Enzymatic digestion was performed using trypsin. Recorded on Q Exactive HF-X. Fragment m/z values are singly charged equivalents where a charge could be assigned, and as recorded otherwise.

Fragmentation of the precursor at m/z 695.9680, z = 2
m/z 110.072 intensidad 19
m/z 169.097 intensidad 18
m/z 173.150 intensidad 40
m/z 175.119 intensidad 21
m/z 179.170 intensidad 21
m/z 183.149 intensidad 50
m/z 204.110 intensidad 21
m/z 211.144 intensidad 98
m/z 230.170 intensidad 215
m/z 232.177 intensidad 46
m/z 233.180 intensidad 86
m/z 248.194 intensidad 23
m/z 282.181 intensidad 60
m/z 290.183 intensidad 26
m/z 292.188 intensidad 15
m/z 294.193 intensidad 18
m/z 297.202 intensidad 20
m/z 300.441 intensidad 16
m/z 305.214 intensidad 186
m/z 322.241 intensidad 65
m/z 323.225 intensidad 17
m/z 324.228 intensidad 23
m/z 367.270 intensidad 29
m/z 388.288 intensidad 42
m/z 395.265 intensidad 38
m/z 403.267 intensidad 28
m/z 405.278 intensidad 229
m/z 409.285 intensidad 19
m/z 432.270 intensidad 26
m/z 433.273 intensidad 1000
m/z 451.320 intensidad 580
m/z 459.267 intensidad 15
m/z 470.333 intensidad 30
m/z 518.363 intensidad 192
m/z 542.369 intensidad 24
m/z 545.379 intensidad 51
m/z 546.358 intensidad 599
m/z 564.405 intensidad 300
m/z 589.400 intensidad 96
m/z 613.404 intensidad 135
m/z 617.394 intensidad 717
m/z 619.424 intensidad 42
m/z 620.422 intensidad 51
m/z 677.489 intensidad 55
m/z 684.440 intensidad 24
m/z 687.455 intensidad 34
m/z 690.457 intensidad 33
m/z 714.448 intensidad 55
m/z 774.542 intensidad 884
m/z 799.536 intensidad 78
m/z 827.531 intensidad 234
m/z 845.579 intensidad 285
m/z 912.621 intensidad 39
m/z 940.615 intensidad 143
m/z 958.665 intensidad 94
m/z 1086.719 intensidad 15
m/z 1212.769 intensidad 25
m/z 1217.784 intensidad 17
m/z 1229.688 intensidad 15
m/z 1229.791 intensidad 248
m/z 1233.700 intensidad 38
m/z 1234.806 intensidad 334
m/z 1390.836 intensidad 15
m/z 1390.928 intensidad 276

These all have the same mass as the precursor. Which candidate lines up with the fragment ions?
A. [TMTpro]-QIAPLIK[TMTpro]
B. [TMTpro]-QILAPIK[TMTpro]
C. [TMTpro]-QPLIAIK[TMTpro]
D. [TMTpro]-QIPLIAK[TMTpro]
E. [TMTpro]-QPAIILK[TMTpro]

A fits best. The counts of b and y ions that match are 12 for A, 8 for B, 6 for C, 6 for D and 8 for E.

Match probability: 0.99
Annotated peaks: 433.273: b1, 774.542: y4, 617.394: b3, 546.358: b2, 451.320: y1, 564.405: y2, 845.579: y5, 1390.928: precursor, 827.531: b5, 405.278: a1, 518.363: a2, 305.214: cleaved tag, 940.615: b6, 211.144: internal PL, 589.400: a3, 958.665: y6, 799.536: a5, 282.181: internal IAP, 714.448: b4, 677.489: y3, 183.149: internal PL-CO, 912.621: a6, 395.265: internal IAPL, 687.455: precursor-NH3++, 324.228: internal PLI, 169.097: internal AP